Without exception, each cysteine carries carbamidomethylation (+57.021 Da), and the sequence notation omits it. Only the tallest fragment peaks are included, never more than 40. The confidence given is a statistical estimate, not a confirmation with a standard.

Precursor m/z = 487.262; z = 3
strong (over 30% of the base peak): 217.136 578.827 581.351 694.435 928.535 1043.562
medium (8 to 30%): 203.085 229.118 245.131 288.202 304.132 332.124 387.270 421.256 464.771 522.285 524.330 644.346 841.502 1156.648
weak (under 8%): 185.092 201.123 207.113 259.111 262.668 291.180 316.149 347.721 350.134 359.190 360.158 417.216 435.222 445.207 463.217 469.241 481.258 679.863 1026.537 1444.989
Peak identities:
ion	m/z
y2 +LR	288.202
y3 +V	387.270
y4 +H	524.330
y4^2	262.668
y5 +G	581.351
y5^2	291.180
y6 +L	694.435
y6^2	347.721
y7 +F	841.502
y7^2	421.256
y8 +S	928.535
y8^2	464.771
y9 +D	1043.562
y9^2	522.285
y10 +L	1156.648
y10^2	578.827
y11^2 +M	644.346
y12^2 +A	679.863
b3 +TAM	304.132
b4 +L	417.216
y9-17	1026.537
p-18^3	481.258
int(LD-28)	201.123
int(AM)	203.085
int(ML-28)	217.136
int(LD)	229.118
int(ML)	245.131
int(LDS)	316.149
int(DSF-18)	332.124
int(DSF)	350.134
int(MLD)	360.158
int(LDSF)	463.217
Proposed sequence: TAMLDSFLGHVLR - 99%
Mods: none | Explained intensity: 93% | Backbone bonds with an ion: 11 of 12 | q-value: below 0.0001 | Protein: Uncharacterized protein (CTHT_0033720, G0S5V1) | Protein positions: 473-485 | Protein's organism: Chaetomium thermophilum | Neutral mass: 1458.764 Da | Residues the ladder does not order: L12-R13

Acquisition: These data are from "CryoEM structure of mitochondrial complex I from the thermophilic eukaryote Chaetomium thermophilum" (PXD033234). The sample under study is from Thermochaetoides thermophila. Conditions of this sample: material: purified mitochondrial complex I. The protease used was trypsin. The instrument was Orbitrap Fusion Lumos, and the fragmentation method was HCD.